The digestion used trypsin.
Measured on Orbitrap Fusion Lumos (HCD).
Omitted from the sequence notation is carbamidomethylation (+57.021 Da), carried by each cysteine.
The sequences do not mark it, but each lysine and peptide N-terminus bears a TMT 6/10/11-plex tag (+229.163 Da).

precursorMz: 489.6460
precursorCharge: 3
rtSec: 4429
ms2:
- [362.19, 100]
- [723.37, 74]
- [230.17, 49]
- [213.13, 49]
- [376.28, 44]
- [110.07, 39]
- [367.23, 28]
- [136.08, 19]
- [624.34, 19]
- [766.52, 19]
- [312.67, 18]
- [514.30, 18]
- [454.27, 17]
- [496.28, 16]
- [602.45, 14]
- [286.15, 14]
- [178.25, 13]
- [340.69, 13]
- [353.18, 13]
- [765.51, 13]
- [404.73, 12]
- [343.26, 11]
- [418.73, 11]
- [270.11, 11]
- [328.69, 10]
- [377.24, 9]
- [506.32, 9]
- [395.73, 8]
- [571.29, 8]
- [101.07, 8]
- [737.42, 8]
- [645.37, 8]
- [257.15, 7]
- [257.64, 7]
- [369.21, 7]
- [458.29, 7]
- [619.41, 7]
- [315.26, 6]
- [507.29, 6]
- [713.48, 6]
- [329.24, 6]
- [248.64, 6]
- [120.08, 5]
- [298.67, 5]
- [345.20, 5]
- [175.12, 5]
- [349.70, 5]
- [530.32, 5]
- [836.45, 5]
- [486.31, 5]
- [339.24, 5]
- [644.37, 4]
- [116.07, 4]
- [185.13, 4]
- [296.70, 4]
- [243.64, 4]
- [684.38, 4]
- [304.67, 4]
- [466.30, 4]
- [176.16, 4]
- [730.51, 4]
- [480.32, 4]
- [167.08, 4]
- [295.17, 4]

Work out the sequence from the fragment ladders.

The precursor's neutral mass is 1465.916 Da, given m/z 489.6460 and charge 3+.

The y ions, taken from the C-terminus, build up from water plus a proton (19.018):
y1 376.28: +357.26 = K(+229.16)
y3 602.45: +226.17 = a mass that would fit L/I + L/I
y4 730.51: +128.06 = Q
The last y ion falls 736.41 short of MH+, which corresponds to an unresolved gap

b series, N-terminal residue first, counted from a proton (1.007):
b1 367.23: +366.22 = H with the terminal +229.16
b2 496.28: +129.05 = E
b3 624.34: +128.06 = Q
b4 737.42: +113.08 = L/I

Putting the steps together: HEQLQ(226.17 Da)K. This is not a full sequence. L is written for L/I.

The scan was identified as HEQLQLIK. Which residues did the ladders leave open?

Gap 226.17 -> LI (226.168)
The peptide's calculated mass is 1465.902 Da.

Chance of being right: 99%
Peak annotations: immonium Q 101.07, immonium H 110.07, whole tag 230.17, b2(2+) 248.64, b3(2+) 312.67, a1 339.24, b1 367.23, b4(2+) 369.21, y1 376.28, b2 496.28, y3 602.45, b3 624.34, y4-NH3 713.48, y4 730.51, b4 737.42